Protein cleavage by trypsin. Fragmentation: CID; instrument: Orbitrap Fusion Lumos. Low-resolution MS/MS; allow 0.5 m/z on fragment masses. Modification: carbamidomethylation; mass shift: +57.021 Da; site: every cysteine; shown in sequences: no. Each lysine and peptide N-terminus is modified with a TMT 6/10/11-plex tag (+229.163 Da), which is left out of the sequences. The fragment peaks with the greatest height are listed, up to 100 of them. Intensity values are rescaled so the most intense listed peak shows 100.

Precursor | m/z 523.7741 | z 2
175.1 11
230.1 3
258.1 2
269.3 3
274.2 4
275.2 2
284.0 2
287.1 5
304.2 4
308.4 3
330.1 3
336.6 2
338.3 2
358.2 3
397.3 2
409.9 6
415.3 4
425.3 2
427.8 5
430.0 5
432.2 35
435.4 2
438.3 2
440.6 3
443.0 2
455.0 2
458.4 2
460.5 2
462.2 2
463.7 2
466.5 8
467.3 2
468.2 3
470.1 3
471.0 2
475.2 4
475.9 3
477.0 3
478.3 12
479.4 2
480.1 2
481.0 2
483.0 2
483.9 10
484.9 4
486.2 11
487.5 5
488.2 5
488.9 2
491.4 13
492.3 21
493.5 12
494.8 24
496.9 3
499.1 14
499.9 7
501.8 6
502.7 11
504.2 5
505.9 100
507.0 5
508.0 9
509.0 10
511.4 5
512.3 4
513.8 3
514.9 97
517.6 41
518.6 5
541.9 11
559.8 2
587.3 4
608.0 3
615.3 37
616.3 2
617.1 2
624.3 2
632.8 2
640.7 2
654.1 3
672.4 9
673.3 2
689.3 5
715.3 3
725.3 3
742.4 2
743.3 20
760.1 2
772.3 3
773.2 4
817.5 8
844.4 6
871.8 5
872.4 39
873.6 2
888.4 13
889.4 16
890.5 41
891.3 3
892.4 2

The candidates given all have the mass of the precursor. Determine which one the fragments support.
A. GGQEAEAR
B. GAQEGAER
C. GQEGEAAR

Choose B, GAQEGAER. Matched ions (b and y): 5 for A, 12 for B and 6 for C.

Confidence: probable, 95%
Peak assignments:
| m/z | ion |
|---|---|
| 514.9 | precursor-H2O 2+ |
| 872.4 | b7 |
| 615.3 | b4 |
| 432.2 | y4 |
| 743.3 | b6 |
| 175.1 | y1 |
| 486.2 | b3 |
| 672.4 | b5 |
| 689.3 | y6 |
| 587.3 | a4 |
| 304.2 | y2 |
| 468.2 | b3-H2O |
| 330.1 | a2 |
| 358.2 | b2 |
| 725.3 | b6-H2O |
| 616.3 | b4 13C |
| 673.3 | b5 13C |
| 873.6 | b7 13C |